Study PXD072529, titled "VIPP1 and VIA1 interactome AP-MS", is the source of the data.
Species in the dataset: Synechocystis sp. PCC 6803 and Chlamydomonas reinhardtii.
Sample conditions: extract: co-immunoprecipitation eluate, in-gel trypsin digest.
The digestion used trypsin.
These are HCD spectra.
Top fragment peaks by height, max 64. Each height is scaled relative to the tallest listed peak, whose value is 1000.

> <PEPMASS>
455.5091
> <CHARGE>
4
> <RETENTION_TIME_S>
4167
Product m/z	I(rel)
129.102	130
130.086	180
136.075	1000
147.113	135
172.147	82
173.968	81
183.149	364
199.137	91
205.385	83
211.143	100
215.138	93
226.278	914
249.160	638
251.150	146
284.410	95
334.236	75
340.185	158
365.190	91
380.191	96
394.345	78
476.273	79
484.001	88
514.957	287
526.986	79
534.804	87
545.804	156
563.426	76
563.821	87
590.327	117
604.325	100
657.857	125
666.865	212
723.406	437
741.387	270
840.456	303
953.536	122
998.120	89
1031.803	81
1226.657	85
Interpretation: IYPLELHIVHQVTEK, probability 0.99
PTMs: none; Formula: C85H135N21O23; Bond coverage: 10 of 14; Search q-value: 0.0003; From protein: Carbonic anhydrase 1 (CAH1, P20507); Position in protein: 176-190; Organism: Chlamydomonas reinhardtii; Observed mass: 1818.007 Da; Order not fixed by the main ion series: I1-Y2, E5-L6, V12-E14
Peak assignments: 129.102 (y1-18) | 130.086 (y1-17) | 136.075 (imm. Y) | 147.113 (y1) | 183.149 (internal PL-28) | 211.143 (internal PL) | 249.160 (a2) | 251.150 (internal LH) | 340.185 (internal PLE) | 365.190 (internal VHQ) | 380.191 (internal ELH) | 476.273 (y4) | 514.957 (y13(3+)) | 545.804 (y9(2+)) | 590.327 (internal PLELH) | 604.325 (y5) | 657.857 (y11-18(2+)) | 666.865 (y11(2+)) | 723.406 (y12(2+)) | 741.387 (y6) | 840.456 (y7) | 953.536 (y8)